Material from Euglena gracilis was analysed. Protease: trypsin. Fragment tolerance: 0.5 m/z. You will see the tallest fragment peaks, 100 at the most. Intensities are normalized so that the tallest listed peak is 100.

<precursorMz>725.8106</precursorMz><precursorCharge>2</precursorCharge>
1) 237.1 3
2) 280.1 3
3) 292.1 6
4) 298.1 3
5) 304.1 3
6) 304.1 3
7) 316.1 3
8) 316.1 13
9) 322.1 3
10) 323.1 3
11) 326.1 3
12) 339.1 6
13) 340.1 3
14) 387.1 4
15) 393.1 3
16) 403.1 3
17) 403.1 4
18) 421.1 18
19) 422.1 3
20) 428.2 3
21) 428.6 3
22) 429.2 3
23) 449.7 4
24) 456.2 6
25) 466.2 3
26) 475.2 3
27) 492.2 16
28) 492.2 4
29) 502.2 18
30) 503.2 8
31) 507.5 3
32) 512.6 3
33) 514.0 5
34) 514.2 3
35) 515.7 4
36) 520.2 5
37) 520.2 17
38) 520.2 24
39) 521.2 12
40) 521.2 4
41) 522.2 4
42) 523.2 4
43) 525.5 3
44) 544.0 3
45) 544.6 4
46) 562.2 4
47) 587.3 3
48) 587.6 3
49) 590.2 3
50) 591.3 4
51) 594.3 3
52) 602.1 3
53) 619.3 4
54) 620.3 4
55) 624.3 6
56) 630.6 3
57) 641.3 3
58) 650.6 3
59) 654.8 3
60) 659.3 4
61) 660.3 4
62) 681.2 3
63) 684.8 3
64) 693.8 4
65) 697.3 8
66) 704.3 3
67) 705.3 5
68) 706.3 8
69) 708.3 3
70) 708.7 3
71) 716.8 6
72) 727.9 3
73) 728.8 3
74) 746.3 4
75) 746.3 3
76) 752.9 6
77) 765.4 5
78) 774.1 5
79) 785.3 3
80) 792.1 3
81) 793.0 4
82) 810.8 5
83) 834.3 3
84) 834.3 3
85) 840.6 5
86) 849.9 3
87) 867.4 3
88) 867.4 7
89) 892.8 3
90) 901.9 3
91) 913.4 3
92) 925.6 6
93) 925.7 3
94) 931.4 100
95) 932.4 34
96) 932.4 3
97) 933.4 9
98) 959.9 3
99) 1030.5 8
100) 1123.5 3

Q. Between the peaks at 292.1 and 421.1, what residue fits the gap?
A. That is a gap of 129.0, so it matches glutamate (E) (residue mass 129.0).

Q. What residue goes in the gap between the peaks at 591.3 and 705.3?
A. The spacing comes out at 114.0. That corresponds to asparagine (N), residue mass 114.0.

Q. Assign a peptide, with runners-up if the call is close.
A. GM(+15.99)SEVPENAPM(+15.99)EK - 0.99

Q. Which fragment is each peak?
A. 292.1 = b3 | 393.1 = a4 | 403.1 = b4-H2O | 421.1 = b4 | 422.1 = b4 iso1 | 492.2 = a5 | 502.2 = b5-H2O or y4-H2O | 520.2 = y4 or b5 | 591.3 = y5 | 705.3 = y6 | 746.3 = b7 | 834.3 = y7 | 931.4 = y8 | 932.4 = y8 iso1 | 1030.5 = y9

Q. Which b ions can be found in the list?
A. b3, b4 and b7.